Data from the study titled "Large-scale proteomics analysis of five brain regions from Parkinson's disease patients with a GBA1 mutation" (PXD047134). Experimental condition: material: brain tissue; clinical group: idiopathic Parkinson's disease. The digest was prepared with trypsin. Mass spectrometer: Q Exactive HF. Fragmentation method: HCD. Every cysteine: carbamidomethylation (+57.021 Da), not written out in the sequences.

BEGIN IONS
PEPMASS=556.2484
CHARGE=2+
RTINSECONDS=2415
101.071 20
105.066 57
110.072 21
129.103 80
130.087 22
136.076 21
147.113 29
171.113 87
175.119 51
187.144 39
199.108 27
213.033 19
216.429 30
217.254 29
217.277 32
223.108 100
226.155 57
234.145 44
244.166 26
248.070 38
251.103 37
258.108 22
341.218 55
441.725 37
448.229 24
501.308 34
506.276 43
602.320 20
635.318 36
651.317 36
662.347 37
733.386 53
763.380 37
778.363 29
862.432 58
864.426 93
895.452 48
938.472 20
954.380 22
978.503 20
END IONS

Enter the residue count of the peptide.
9 amino acid residues.

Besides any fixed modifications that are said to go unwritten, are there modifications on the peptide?
No, none to report.

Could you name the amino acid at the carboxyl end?
R = arginine.

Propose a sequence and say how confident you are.
SCTQESMLR
ID confidence: 0.99

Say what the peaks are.
y7 (864.426); y1 (175.119); y4 (506.276); b2 (248.070); y6 (763.380); y5 (635.318); Imm-Q (101.071)

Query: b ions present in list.
b2.